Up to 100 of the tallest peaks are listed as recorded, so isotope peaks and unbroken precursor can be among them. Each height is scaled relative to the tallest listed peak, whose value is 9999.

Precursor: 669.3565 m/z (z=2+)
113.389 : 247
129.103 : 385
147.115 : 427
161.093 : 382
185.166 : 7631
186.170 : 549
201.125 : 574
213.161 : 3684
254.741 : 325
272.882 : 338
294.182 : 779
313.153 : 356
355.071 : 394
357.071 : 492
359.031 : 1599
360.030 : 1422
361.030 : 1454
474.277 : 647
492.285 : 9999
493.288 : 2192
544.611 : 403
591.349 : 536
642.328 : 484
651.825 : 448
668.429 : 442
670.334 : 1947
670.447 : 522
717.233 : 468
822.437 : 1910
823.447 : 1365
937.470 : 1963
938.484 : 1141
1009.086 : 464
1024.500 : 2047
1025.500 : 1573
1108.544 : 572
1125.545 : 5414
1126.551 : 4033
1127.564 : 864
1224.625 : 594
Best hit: IVTSDGSSVPTFK
Confidence: secure
Runners-up: none found
PTMs: none | Mass error: +8.2 ppm | Intensity explained: 78% | Cleavages seen: 9 of 12
Ions assigned: y4 = 492.285, a2 = 185.166, y11 = 1125.545, y11 iso1 = 1126.551, b2 = 213.161, y4 iso1 = 493.288, y10 = 1024.500, y9 = 937.470, y8 = 822.437, y10 iso1 = 1025.500, y8 iso1 = 823.447, y11 iso2 = 1127.564, y2 = 294.182, y4-H2O = 474.277, y12 = 1224.625, int(VT) = 201.125, y11-NH3 = 1108.544, a2 iso1 = 186.170, y5 = 591.349, y1 = 147.115, y1-H2O = 129.103

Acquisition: Organism of origin: Homo sapiens. Note that fragmentation was by HCD.